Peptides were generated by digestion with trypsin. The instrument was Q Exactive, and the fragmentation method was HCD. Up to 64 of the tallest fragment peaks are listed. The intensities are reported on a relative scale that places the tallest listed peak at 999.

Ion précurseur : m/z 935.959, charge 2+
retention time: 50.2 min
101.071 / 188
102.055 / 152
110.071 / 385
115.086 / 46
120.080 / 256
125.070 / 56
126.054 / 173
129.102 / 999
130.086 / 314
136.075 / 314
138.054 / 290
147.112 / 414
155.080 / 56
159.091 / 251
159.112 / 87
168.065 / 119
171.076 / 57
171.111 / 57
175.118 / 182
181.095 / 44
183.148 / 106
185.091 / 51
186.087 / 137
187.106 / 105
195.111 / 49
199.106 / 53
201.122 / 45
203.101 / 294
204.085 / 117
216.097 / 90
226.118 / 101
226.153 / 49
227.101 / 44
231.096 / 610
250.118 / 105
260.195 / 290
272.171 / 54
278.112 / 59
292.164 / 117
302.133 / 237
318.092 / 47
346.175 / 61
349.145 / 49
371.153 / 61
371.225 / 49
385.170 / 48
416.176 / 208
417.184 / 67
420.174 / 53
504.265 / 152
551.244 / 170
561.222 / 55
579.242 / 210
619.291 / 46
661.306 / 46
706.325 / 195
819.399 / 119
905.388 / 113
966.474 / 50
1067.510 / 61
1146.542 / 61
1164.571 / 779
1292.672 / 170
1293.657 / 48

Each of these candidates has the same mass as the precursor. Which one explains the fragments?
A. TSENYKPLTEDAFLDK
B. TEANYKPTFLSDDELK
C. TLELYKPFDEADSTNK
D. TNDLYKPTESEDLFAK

Candidate B: TEANYKPTFLSDDELK. Per candidate, the matched b and y ions number 1 for A, 14 for B, 1 for C and 2 for D.

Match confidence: 0.99
Marked peaks: E immonium = 102.055, F immonium = 120.080, y1-H2O = 129.102, y1-NH3 = 130.086, Y immonium = 136.075, y1 = 147.112, internal PT-CO = 171.111, internal PT-H2O = 181.095, internal AN = 186.087, internal PT = 199.106, internal LS = 201.122, a2 = 203.101, internal KP = 226.153, b2 = 231.096, internal NY-CO = 250.118, y2 = 260.195, internal NY = 278.112, internal YK = 292.164, b3 = 302.133, internal SDD = 318.092, internal PTF = 346.175, y3-H2O = 371.225, b4 = 416.176, y4 = 504.265, a5 = 551.244, b5-H2O = 561.222, b5 = 579.242, y5 = 619.291, y6 = 706.325, y7 = 819.399, y8 = 966.474, y9 = 1067.510, y10 = 1164.571, y11 = 1292.672